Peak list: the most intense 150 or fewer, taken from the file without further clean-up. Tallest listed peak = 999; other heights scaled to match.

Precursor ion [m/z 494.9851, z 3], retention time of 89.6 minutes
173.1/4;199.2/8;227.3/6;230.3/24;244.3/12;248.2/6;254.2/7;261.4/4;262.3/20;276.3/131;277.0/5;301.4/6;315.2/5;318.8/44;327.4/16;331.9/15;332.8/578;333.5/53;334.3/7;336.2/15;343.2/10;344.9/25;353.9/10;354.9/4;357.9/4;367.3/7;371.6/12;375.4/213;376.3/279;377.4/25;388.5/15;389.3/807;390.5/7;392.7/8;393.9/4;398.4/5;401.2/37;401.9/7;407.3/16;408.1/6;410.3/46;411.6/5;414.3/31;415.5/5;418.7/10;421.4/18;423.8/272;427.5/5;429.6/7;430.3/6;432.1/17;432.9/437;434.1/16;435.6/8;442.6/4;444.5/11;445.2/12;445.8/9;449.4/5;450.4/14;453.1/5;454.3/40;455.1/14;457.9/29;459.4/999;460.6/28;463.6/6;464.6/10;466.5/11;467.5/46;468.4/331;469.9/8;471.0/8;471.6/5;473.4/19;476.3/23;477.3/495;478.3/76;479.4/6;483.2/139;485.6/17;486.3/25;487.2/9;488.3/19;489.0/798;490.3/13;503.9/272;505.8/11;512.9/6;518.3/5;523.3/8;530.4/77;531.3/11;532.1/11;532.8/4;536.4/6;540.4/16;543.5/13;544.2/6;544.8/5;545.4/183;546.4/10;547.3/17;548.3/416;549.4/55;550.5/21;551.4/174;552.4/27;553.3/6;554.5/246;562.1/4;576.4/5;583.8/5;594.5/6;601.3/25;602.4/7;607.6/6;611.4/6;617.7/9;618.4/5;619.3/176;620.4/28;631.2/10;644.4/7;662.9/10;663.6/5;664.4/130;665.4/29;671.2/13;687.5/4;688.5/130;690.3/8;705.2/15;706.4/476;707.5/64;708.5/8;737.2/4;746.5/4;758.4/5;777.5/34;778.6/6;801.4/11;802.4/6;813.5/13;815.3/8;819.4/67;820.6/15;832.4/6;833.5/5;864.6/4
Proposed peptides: {"(tmt)-LAHLISAATK(tmt)": 0.99}
Error: -0.0 ppm | Share of listed intensity explained: 82% | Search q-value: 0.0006 | Protein: Narbonolide/10-deoxymethynolide synthase PikA1 (PAPYR_8948, A0ABQ8U9J5) | Taxon: Paratrimastix pyriformis | Stretches of unproven order: L1-A2
Assignments:
ion	m/z
y(1)	376.3
y(2)	477.3
y(3)	548.3
y(4)	619.3
y(5)	706.4
y(6)	819.4
y(6)^2	410.3
b(2)	414.3
b(3)	551.4
b(3)^2	276.3
b(4)	664.4
b(4)^2	332.8
b(5)	777.5
b(5)^2	389.3
b(6)^2	432.9
b(7)^2	468.4
b(8)^2	503.9
b(9)^2	554.5
y(3)-18	530.4
y(4)-18	601.3
y(6)-18^2	401.2
b(6)-18^2	423.8
b(7)-18^2	459.4
b(9)-18^2	545.4
parent-18^3	489.0
y(1)+i	377.4
b(2)+i	415.5
y(2)+i	478.3
y(3)-18+i	531.3
y(3)+i	549.4
b(3)+i	552.4
y(4)-18+i	602.4
y(4)+i	620.4
b(4)+i	665.4
y(5)+i	707.5
b(5)+i	778.6
y(6)+i	820.6

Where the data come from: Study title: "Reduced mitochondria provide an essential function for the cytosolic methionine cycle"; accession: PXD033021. The sample comes from Paratrimastix pyriformis. Experimental condition: material: cells; tmt channels: differential centrifugation subcellular fractions (LOPIT). Digestion was done with trypsin. Spectra were acquired by CID fragmentation; the instrument was Orbitrap Fusion. Fragment tolerance: 0.5 m/z.